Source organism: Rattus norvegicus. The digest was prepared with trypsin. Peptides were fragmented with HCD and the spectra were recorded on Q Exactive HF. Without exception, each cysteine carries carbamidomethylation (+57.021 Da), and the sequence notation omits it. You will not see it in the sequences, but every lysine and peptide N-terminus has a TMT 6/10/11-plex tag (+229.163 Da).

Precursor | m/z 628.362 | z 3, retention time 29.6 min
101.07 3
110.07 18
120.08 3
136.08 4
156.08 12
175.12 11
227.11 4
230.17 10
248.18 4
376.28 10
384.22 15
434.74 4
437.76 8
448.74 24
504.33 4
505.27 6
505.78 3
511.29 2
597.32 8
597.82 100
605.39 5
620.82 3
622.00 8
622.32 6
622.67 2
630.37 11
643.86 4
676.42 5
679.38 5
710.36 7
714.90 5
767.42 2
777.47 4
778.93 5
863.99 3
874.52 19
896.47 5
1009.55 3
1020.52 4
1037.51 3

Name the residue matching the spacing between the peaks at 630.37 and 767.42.
gap=137.05; residue=histidine (H); residue mass=137.06

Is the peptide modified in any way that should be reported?
No, there is none to report.

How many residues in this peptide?
Number of residues: 13.

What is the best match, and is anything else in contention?
ASIEHELPTATQK (0.99)

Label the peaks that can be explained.
m/z 448.74: b(6)²⁺
m/z 874.52: y(6)
m/z 110.07: imm H
m/z 384.22: b(5)²⁺
m/z 630.37: b(4)
m/z 230.17: tag ion
m/z 376.28: y(1)
m/z 437.76: y(6)²⁺
m/z 505.27: b(7)²⁺
m/z 605.39: y(3)
m/z 896.47: b(6)
m/z 676.42: y(4)
m/z 504.33: y(2)
m/z 777.47: y(5)
m/z 1009.55: b(7)
m/z 101.07: imm Q
m/z 767.42: b(5)